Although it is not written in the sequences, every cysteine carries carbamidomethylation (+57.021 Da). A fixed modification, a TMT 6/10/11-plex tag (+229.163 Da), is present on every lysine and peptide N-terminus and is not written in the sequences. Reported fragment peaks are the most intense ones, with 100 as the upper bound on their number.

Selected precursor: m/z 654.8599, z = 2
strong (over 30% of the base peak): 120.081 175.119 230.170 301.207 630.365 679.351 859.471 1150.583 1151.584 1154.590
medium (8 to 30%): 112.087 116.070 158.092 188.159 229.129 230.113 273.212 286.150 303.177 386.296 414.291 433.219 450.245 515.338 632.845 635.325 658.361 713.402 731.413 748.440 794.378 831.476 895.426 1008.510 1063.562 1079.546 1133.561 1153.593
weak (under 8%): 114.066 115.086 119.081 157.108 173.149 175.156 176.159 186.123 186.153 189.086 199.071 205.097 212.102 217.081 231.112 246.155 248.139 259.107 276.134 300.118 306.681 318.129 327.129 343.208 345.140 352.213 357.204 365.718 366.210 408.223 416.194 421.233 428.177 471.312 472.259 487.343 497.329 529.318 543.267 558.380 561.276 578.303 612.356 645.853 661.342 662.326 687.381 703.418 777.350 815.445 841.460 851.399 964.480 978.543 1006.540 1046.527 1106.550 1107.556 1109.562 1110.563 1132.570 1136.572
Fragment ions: 175.119 (y1 +R); 246.155 (y2 +A); 303.177 (y3 +G); 450.245 (y4 +F); 578.303 (y5 +Q); 679.351 (y6 +T); 794.378 (y7 +D); 895.426 (y8 +T); 1008.510 (y9 +L); 301.207 (b1 +A); 414.291 (b2 +L); 515.338 (b3 +T); 630.365 (b4 +D); 731.413 (b5 +T); 859.471 (b6 +Q); 1006.540 (b7 +F); 1063.562 (b8 +G); 157.108 (y1-H2O); 158.092 (y1-NH3); 229.129 (y2-NH3); 286.150 (y3-NH3); 433.219 (y4-NH3); 561.276 (y5-NH3); 661.342 (y6-H2O); 662.326 (y6-NH3); 777.350 (y7-NH3); 497.329 (b3-H2O); 612.356 (b4-H2O); 713.402 (b5-H2O); 841.460 (b6-H2O); 1046.527 (b8-NH3); 273.212 (a1); 386.296 (a2); 487.343 (a3); 703.418 (a5); 831.476 (a6); 978.543 (a7); 645.853 (precursor-H2O 2+); 189.086 (int(TD-CO)); 199.071 (int(TD-H2O)); 205.097 (int(FG)); 212.102 (int(TQ-H2O)); 217.081 (int(TD)); 230.113 (int(TQ)); 248.139 (int(QF-CO)); 276.134 (int(QF)); 300.118 (int(TDT-H2O)); 318.129 (int(TDT)); 327.129 (int(DTQ-H2O)); 345.140 (int(DTQ)); 112.087 (R-NH3 immonium); 120.081 (F immonium); 230.170 (whole tag)
Hits: {"ALTDTQFGAR": "99%"}
Modified residues: only the fixed ones
Formula: C54[13C]4H94N15[15N]O18
Calculated monoisotopic mass: 1307.7037 Da
Explained intensity: 67%
Cleavages seen: 9 of 9
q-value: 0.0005
Stretches of unproven order: none

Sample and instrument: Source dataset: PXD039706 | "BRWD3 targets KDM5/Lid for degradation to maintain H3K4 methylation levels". Origin (species): Drosophila melanogaster. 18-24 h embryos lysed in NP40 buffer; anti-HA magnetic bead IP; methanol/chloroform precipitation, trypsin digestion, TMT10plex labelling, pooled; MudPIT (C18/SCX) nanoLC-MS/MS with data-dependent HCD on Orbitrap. Sample conditions: material: embryos; time: 18-24 h after egg laying; extract: anti-HA immunoprecipitation; mixed conditions: BRWD3-HA IP and Oregon-R control IP, 3 replicates each. Digestion of the proteins employed trypsin. Mass spectrometer: Orbitrap Fusion. Fragmentation method: HCD.